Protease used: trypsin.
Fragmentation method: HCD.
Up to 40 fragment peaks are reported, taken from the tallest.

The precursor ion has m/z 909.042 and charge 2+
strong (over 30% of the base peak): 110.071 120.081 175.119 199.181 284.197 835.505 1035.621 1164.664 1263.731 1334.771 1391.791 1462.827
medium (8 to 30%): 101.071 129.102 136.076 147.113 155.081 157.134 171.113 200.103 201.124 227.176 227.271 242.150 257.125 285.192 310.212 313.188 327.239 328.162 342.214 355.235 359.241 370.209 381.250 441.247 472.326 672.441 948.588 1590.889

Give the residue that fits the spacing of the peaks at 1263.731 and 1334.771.
The interval measures 71.040 and matches alanine (A), residue mass 71.037.

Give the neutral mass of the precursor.
(m/z − 1.00728) × 2 = 1816.069 Da.

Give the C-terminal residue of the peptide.
R = arginine.

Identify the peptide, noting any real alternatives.
1. LLGAAGAVESIYSILALR | good

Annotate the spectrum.
| m/z | ion |
|---|---|
| 1164.664 | y10 |
| 1391.791 | y13 |
| 1263.731 | y11 |
| 1035.621 | y9 |
| 284.197 | b3 |
| 199.181 | a2 |
| 1462.827 | y14 |
| 835.505 | y7 |
| 175.119 | y1 |
| 1334.771 | y12 |
| 136.076 | imm(Y) |
| 313.188 | int. LGAA |
| 227.176 | b2 |
| 200.103 | int. GAA |
| 1590.889 | y16 |
| 242.150 | int. LGA |
| 672.441 | y6 |
| 948.588 | y8 |
| 355.235 | b4 |
| 472.326 | y4 |
| 171.113 | int. LG |
| 342.214 | y3-NH3 |
| 201.124 | int. SI |
| 327.239 | a4 |
| 359.241 | y3 |
| 257.125 | int. GAAG |

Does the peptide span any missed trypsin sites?
There are none.

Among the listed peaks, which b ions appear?
b2, b3 and b4.

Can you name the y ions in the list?
y1, y3, y4, y6, y7, y8, y9, y10, y11, y12, y13, y14 and y16.

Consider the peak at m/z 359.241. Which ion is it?
At m/z 359.241: y3, corresponding to the last 3 residues (ALR), charge 1+.